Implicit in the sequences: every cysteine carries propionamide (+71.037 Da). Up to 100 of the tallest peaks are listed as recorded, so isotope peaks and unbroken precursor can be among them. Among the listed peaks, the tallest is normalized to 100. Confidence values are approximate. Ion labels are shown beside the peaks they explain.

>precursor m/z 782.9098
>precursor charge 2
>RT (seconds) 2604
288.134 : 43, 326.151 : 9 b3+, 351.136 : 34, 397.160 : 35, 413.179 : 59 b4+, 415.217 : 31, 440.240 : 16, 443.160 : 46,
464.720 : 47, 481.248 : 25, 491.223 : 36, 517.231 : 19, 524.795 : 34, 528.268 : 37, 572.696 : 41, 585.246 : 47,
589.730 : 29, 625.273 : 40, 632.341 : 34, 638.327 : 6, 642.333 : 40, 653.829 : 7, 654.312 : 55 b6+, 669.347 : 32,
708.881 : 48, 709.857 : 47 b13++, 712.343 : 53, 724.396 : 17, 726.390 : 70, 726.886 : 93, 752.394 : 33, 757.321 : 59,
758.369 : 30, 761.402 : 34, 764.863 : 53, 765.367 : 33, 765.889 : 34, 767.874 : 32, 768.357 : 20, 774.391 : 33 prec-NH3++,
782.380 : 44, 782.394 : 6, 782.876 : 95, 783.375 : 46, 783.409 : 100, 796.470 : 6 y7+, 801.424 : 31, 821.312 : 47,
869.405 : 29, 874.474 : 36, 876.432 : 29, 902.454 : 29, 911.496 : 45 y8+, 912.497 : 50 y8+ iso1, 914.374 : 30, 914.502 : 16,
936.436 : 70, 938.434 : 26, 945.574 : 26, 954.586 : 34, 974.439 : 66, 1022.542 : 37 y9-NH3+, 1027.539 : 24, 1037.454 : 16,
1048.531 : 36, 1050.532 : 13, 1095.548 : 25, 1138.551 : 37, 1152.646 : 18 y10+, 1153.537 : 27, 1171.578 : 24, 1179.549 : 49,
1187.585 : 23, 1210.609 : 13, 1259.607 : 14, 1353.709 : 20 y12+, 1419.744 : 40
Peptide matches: {"NPNSLQDQSHALLK": "60%"}
Observed mass: 1563.805 Da

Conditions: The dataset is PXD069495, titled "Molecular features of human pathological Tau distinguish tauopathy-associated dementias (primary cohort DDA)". The sample material stems from Homo sapiens. Cortex homogenised, sarkosyl-insoluble fraction isolated by ultracentrifugation, FASP trypsin digestion with acrylamide alkylation, C18 desalting; nanoElute C18 90 min gradient on timsTOF Pro in DDA-PASEF mode. Experimental condition: material: cerebral cortex; clinical group: Alzheimer disease; extract: sarkosyl-insoluble fraction. The digestion used trypsin. Data acquired on timsTOF Pro.